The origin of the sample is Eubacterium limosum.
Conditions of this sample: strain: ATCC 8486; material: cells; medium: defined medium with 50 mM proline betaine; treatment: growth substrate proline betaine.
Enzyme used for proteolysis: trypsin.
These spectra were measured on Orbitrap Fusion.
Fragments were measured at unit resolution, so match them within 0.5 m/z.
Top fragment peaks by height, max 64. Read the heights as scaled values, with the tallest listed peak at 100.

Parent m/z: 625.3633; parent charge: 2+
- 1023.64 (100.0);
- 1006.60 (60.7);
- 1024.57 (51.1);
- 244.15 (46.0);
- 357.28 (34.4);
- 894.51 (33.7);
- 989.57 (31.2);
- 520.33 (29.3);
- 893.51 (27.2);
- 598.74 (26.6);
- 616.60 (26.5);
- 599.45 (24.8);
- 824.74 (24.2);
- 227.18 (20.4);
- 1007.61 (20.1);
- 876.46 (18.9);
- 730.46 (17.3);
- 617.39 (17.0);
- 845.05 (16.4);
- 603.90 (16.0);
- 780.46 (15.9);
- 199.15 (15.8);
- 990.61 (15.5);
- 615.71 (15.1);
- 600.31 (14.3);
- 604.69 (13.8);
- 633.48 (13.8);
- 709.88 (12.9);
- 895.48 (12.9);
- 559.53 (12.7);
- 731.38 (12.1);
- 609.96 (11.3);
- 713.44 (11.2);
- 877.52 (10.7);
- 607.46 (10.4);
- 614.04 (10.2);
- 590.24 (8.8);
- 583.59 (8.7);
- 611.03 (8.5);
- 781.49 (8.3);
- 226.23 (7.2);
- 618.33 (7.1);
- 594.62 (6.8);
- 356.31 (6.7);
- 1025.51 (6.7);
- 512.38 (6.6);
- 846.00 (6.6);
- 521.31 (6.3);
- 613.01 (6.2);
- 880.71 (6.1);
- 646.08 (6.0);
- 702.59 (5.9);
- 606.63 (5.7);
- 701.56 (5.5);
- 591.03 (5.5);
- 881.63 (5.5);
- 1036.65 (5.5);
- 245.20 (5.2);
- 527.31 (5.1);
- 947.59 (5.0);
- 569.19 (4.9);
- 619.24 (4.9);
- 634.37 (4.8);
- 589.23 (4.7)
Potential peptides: {"LIENFLYIPK": "99%"}
Modified residues: none; Formula: C62H96N12O15; Monoisotopic mass: 1248.7118 Da; Precursor error: +0.2 ppm; Intensity explained: 63%; From protein: RNA polymerase subunit sigma-70 (B2M23_11790, A0AAC9QV96); Measured neutral mass: 1248.712 Da; Order not fixed by the main ion series: P9-K10
Fragment ions: y2 = 244.15, y3 = 357.28, y4 = 520.33, y5 = 633.48, y6 = 780.46, y7 = 894.51, y8 = 1023.64, y8²⁺ = 512.38, b2 = 227.18, b3 = 356.31, b6 = 730.46, b7 = 893.51, b8 = 1006.60, y2-H2O = 226.23, b6-NH3 = 713.44, b7-NH3 = 876.46, b8-NH3 = 989.57, a2 = 199.15, prec-H2O²⁺ = 616.60, y4 isotope = 521.31, y5 isotope = 634.37, y6 isotope = 781.49, y7 isotope = 895.48, b8-NH3 isotope = 990.61, b8 isotope = 1007.61, y8 isotope = 1024.57